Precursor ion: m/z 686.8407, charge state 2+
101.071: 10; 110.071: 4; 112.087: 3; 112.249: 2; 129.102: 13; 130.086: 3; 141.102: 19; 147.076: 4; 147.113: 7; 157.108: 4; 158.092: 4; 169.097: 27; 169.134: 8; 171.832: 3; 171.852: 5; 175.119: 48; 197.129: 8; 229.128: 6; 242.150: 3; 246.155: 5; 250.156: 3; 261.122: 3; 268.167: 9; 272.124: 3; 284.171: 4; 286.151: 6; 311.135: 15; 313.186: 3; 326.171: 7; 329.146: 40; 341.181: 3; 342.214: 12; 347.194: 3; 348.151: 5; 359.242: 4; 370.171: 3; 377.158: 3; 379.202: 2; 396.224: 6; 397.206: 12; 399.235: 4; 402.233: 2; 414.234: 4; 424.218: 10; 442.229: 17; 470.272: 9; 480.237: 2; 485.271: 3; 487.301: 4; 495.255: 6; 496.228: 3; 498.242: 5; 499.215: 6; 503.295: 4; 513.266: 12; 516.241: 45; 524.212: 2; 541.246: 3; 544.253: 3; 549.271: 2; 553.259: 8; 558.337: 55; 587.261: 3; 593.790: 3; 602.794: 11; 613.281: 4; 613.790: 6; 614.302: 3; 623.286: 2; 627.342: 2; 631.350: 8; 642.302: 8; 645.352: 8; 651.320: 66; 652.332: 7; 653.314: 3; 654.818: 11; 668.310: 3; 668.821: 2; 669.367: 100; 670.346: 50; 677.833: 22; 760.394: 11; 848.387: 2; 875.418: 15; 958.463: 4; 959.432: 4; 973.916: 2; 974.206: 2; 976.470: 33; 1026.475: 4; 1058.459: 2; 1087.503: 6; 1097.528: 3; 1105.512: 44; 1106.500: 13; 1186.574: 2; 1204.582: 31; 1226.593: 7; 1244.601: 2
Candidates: {"APVETDEQRAEK": "almost certain, 99%"}
PTMs: none | Molecular formula: C56H93N17O23 | Precursor mass error: +2.8 ppm | Protein: Tetratricopeptide TPR_2 repeat protein (Amuc_0544, B2UP12) | Position in protein: 777-788 | Organism: Akkermansia muciniphila | Neutral mass: 1371.667 Da
Fragment assignments:
651.320 → y11(2+)
1105.512 → y9
976.470 → y8
1204.582 → y10
169.097 → b2
677.833 → p-H2O(2+)
141.102 → a2
875.418 → y7
129.102 → y1-H2O
397.206 → b4
602.794 → y10(2+)
760.394 → y6
101.071 → imm Q
268.167 → b3
553.259 → y9(2+)
631.350 → y5
147.113 → y1
326.171 → int. PVE
1087.503 → y9-H2O
613.790 → b11(2+)
959.432 → y8-NH3
613.281 → b6
958.463 → y8-H2O
1026.475 → b9
503.295 → y4
544.253 → y9-H2O(2+)
250.156 → b3-H2O
347.194 → y3
112.087 → imm R-NH3
593.790 → y10-H2O(2+)
1097.528 → b10
130.086 → y1-NH3
379.202 → b4-H2O
1186.574 → y10-H2O
480.237 → b5-H2O
549.271 → b10(2+)

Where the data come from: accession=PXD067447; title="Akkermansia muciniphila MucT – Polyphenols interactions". Sample from Akkermansia muciniphila ATCC BAA-835. Sample conditions: strain: MucT (ATCC BAA-835); material: cells; medium: basal medium; treatment: vehicle control; time: 21 h. Digestion enzyme: trypsin. Tandem mass spectra were obtained on Orbitrap Exploris 480 by means of HCD fragmentation.